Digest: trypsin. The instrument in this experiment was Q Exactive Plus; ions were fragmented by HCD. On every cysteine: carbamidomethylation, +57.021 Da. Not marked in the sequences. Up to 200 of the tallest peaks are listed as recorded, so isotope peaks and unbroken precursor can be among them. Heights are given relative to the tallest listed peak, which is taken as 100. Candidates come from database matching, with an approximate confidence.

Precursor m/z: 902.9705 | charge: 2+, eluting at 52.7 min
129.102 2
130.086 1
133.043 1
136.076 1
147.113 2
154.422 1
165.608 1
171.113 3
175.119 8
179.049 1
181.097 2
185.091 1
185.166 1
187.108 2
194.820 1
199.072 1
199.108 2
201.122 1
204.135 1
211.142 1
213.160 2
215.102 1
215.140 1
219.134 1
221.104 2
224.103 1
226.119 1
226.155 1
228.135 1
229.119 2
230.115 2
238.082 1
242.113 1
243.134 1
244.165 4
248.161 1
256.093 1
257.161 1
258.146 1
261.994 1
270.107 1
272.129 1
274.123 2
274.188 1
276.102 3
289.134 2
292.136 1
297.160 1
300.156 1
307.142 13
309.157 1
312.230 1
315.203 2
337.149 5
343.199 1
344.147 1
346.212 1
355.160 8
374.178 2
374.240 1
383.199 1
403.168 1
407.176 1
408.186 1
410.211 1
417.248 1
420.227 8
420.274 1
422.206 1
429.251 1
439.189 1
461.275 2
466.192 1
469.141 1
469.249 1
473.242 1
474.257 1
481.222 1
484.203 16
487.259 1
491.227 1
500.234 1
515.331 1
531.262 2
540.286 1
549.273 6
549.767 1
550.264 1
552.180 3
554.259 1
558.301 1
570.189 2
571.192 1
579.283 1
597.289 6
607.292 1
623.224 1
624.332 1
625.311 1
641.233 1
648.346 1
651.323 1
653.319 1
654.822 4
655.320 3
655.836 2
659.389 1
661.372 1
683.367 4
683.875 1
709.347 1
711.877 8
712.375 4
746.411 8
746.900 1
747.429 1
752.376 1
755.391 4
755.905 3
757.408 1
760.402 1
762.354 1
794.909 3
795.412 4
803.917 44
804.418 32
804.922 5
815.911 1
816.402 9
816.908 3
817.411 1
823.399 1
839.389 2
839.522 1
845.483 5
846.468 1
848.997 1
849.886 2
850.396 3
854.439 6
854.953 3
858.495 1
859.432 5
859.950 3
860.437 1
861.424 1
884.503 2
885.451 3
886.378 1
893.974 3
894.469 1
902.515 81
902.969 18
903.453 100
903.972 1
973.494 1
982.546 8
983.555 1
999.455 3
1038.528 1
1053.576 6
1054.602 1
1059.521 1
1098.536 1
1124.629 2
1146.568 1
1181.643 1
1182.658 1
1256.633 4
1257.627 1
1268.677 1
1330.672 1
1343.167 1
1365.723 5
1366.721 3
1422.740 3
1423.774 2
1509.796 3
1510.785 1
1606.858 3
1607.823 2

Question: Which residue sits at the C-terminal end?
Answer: The residue is arginine (R).

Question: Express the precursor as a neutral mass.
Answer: 1803.926 Da, calculated as (m/z − 1.00728) × 2.

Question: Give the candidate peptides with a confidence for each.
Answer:
* PTPSGPSGAAHVSGSQIVR (confident)

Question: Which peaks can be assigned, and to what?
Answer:
a2 171.113
y1 175.119
b2-H2O 181.097
int. PS 185.091
int. IV-CO 185.166
int. VS 187.108
b2 199.108
int. IV 213.160
int. PSG-H2O 224.103
int. PSG 242.113
y2-NH3 257.161
y2 274.188
b4 383.199
b5-H2O 422.206
y4 515.331
y6 659.389
y14 2+ 683.367
y14 2+ iso1 683.875
y15 2+ 711.877
y15 2+ iso1 712.375
y7 746.411
y16 2+ 755.391
y17-H2O 2+ 794.909
y17-NH3 2+ 795.412
y17 2+ 803.917
y17 2+ iso1 804.418
y17 2+ iso2 804.922
b18 2+ 815.911
b10 823.399
y8 845.483
y18 2+ 854.439
precursor-H2O 2+ 893.974
precursor-H2O 2+ iso1 894.469
precursor 2+ 902.969
y9 982.546
y9 iso1 983.555
y10 1053.576
b12 1059.521
y11 1124.629
b13 1146.568
y12 1181.643
y13 1268.677
y14 1365.723
y14 iso1 1366.721
y15 1422.740
y16 1509.796
y17 1606.858